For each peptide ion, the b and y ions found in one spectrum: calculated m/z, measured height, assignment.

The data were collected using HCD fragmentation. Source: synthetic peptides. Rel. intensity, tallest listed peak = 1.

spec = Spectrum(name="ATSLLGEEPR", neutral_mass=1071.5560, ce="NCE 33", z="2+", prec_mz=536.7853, mz_array=[173.092, 260.124, 272.172, 350.685, 373.208, 401.214, 486.292, 530.257, 587.278, 700.362, 813.446, 900.479], intensity_array=[0.11, 0.06, 0.32, 0.04, 0.06, 0.08, 0.01, 0.08, 1.00, 0.73, 0.16, 0.36], annotation=["b2", "b3", "y2", "y6++", "b4", "y3", "b5", "y4", "y5", "y6", "y7", "y8"])

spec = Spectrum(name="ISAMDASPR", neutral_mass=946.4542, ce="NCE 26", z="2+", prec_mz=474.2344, mz_array=[175.119, 201.123, 272.160, 338.658, 359.204, 374.176, 403.201, 417.692, 430.241, 518.228, 545.268, 676.308, 747.345, 834.377], intensity_array=[0.03, 0.28, 0.10, 0.05, 0.08, 0.03, 0.01, 0.03, 0.29, 0.01, 0.54, 0.46, 0.88, 1.00], annotation=["y1", "b2", "b3", "y6++", "y3", "y7++", "b4", "y8++", "y4", "b5", "y5", "y6", "y7", "y8"])

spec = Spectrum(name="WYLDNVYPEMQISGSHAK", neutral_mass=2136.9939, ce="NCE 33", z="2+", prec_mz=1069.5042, mz_array=[350.150, 355.209, 442.241, 463.234, 499.262, 578.261, 586.294, 592.790, 674.322, 699.378, 791.372, 827.437, 954.436, 958.477, 1087.520, 1184.573, 1347.636, 1446.705, 1560.748], intensity_array=[0.25, 0.06, 0.08, 0.06, 0.08, 0.07, 0.21, 0.03, 0.03, 0.10, 0.08, 0.03, 0.02, 0.10, 0.03, 1.00, 0.48, 0.03, 0.03], annotation=["b2", "y3", "y4", "b3", "y5", "b4", "y6", "y11++", "y12++", "y7", "b6", "y8", "b7", "y9", "y10", "y11", "y12", "y13", "y14"])

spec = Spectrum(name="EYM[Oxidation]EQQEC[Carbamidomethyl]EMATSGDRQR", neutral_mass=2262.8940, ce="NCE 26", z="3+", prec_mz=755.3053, mz_array=[230.143, 293.113, 359.683, 410.207, 440.149, 445.726, 511.246, 569.191, 575.767, 655.782, 697.250, 720.304, 784.333, 848.362, 912.884, 986.401, 1150.527], intensity_array=[0.03, 0.09, 0.08, 0.08, 0.09, 0.12, 0.11, 0.02, 0.10, 0.39, 0.02, 0.67, 1.00, 0.78, 0.97, 0.38, 0.08], annotation=["y3++", "b2", "y6++", "y7++", "b3", "y8++", "y9++", "b4", "y10++", "y11++", "b5", "y12++", "y13++", "y14++", "y15++", "y16++", "y10"])

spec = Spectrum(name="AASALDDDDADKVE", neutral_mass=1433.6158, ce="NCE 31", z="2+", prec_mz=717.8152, mz_array=[143.081, 148.060, 230.114, 247.129, 301.151, 375.224, 414.235, 490.251, 529.262, 561.288, 567.743, 594.754, 603.262, 644.289, 646.778, 676.315, 759.316, 791.342, 874.342, 906.369, 945.380, 1021.396, 1060.406, 1134.480, 1188.501, 1205.517, 1287.570, 1292.549], intensity_array=[0.48, 0.27, 0.53, 0.27, 0.45, 0.26, 0.26, 0.17, 0.12, 0.15, 0.09, 0.02, 0.03, 0.10, 0.03, 0.14, 0.12, 0.20, 0.35, 0.30, 0.02, 1.00, 0.12, 0.61, 0.08, 0.22, 0.04, 0.24], annotation=["b2", "y1", "b3", "y2", "b4", "y3", "b5", "y4", "b6", "y5", "y10++", "b12++", "y11++", "b7", "y12++", "y6", "b8", "y7", "b9", "y8", "b10", "y9", "b11", "y10", "b12", "y11", "b13", "y12"])

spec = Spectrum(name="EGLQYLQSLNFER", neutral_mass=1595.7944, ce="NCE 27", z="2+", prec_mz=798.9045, mz_array=[175.119, 187.071, 300.155, 304.162, 383.198, 428.214, 447.227, 451.230, 503.769, 565.273, 585.301, 591.277, 649.330, 678.357, 704.361, 705.872, 765.389, 832.420, 893.448, 919.452, 1006.532, 1169.595, 1297.654], intensity_array=[0.16, 0.23, 0.23, 0.15, 0.02, 0.29, 0.02, 0.20, 0.02, 0.45, 0.02, 0.23, 0.09, 0.24, 0.14, 0.03, 0.87, 0.05, 1.00, 0.02, 0.82, 0.76, 0.16], annotation=["y1", "b2", "b3", "y2", "y6++", "b4", "y7++", "y3", "y8++", "y4", "y9++", "b5", "y10++", "y5", "b6", "y11++", "y6", "b7", "y7", "b8", "y8", "y9", "y10"])

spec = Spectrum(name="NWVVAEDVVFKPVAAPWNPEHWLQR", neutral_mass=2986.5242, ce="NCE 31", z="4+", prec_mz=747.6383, mz_array=[175.119, 301.130, 303.178, 370.204, 400.198, 416.262, 483.251, 540.273, 602.341, 610.325, 681.839, 692.371, 717.357, 739.400, 742.401, 752.876, 802.410, 806.750, 830.429, 850.936, 863.452, 868.442, 896.475, 913.441, 914.984, 965.495, 988.518, 1038.052, 1079.538, 1145.100, 1209.621, 1245.140, 1265.617, 1362.670, 1433.707, 1504.744, 1700.866], intensity_array=[0.20, 1.00, 0.07, 0.07, 0.75, 0.12, 0.42, 0.20, 0.22, 0.05, 0.57, 0.07, 0.15, 0.38, 0.07, 0.13, 0.10, 0.08, 0.27, 0.72, 0.30, 0.10, 0.20, 0.07, 0.18, 0.90, 0.20, 0.15, 0.23, 0.08, 0.07, 0.07, 0.12, 0.35, 0.07, 0.07, 0.08], annotation=["y1", "b2", "y2", "y5++", "b3", "y3", "y7++", "y8++", "y4", "y15+++", "y10++", "y17+++", "y11++", "y5", "b13++", "y12++", "y13++", "y20+++", "y21+++", "y14++", "y22+++", "y6", "y23+++", "b8", "y15++", "y7", "y16++", "y17++", "y8", "y19++", "y20++", "y21++", "y9", "y10", "y11", "y12", "y14"])

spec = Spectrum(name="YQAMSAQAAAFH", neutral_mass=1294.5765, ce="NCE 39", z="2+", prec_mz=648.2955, mz_array=[156.077, 292.129, 303.145, 363.166, 374.182, 445.219, 516.257, 644.315, 715.352, 802.384, 933.425, 1004.462], intensity_array=[1.00, 0.59, 0.32, 0.25, 0.18, 0.13, 0.09, 0.03, 0.04, 0.05, 0.03, 0.04], annotation=["y1", "b2", "y2", "b3", "y3", "y4", "y5", "y6", "y7", "y8", "y9", "y10"])